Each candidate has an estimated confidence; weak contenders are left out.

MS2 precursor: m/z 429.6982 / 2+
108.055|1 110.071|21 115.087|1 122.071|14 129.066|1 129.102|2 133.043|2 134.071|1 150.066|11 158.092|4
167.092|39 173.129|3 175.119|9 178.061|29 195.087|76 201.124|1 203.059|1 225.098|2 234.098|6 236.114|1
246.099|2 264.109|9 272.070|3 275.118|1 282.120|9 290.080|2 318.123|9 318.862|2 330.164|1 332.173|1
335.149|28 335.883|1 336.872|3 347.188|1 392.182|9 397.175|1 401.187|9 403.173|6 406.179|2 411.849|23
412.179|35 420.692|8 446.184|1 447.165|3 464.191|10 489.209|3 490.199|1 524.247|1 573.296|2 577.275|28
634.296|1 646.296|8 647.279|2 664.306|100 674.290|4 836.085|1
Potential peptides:
1. GHSIEC[+57.0215]R | firm, 99%
Modifications: carbamidomethylation on C6; Molecular formula: C33H55N13O12S; Explained intensity: 71%; Cleavages seen: 6 of 6; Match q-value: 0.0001
Fragment ions: 175.119 y(1)+ +R; 335.149 y(2)+ +C[+57.0215]; 464.191 y(3)+ +E; 577.275 y(4)+ +I; 664.306 y(5)+ +S; 401.187 y(6)++ +H; 195.087 b(2)+ +GH; 282.120 b(3)+ +S; 524.247 b(5)+ +IE; 158.092 y(1)-NH3+; 318.123 y(2)-NH3+; 446.184 y(3)-H2O+; 447.165 y(3)-NH3+; 646.296 y(5)-H2O+; 647.279 y(5)-NH3+; 392.182 y(6)-H2O++; 264.109 b(3)-H2O+; 167.092 a(2)+; 420.692 precursor-H2O++; 173.129 internal SI-CO; 201.124 internal SI; 225.098 internal HS; 272.070 internal EC[+57.0215]-H2O; 290.080 internal EC[+57.0215]; 330.164 internal SIE; 490.199 internal SIEC[+57.0215]; 110.071 imm. H; 133.043 imm. C(cam)

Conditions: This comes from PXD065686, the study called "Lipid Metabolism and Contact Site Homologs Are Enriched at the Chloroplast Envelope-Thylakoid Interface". Species sampled: Lathyrus oleraceus. Pea chloroplasts were lysed, and membranes were separated on discontinuous then continuous sucrose gradients. Fractions were TCA-precipitated, gel-loaded and digested in-gel with trypsin. Peptides were run by nano-LC-MS/MS on a CSH C18 column with an Orbitrap Eclipse and searched with Mascot. Conditions of this sample: material: chloroplast membrane fraction; extract: sucrose gradient membrane fraction, in-gel tryptic digest. The peptides result from digestion with trypsin. Instrument | Orbitrap Eclipse.